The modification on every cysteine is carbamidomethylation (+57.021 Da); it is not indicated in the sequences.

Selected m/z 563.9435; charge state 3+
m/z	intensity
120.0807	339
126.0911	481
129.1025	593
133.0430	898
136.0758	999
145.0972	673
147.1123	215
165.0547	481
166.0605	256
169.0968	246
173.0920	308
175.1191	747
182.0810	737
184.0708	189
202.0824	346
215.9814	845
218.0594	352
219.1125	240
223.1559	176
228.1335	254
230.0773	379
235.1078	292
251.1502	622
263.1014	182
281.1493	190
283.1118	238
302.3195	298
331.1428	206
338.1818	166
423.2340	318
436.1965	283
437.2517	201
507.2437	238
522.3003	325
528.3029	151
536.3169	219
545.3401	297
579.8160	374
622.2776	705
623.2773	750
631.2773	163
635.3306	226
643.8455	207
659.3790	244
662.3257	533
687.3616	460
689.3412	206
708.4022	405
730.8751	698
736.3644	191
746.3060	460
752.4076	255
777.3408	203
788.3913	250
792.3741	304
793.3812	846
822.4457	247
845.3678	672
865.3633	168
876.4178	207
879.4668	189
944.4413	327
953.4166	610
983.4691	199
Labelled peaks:
175.1191	y1 +R
522.3003	y9++
579.8160	y10++ +D
643.8455	y11++ +Q
687.3616	y12++ +S
730.8751	y13++ +S
788.3913	y14++ +D
230.0773	b2 +ND
635.3306	y11-NH3++
202.0824	a2
Top candidate: NDSSQDTAALNELRR
Chance of being right: 99%
Mods: none
Calculated monoisotopic mass: 1688.8078 Da
Error: +0.5 ppm
Intensity explained: 17%
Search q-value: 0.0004
Precursor neutral mass: 1688.809 Da

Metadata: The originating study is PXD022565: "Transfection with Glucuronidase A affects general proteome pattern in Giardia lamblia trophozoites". The specimen is from Giardia duodenalis assemblage B. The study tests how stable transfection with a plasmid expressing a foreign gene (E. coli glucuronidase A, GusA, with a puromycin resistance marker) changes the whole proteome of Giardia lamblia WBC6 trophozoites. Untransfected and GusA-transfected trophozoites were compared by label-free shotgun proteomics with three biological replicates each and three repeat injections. Conditions of this sample: strain: WBC6; material: trophozoites; genotype: wild type (untransfected); medium: modified TYI-S-33. Cleaved with trypsin. Tandem mass spectra were obtained on Q Exactive HF by means of HCD fragmentation.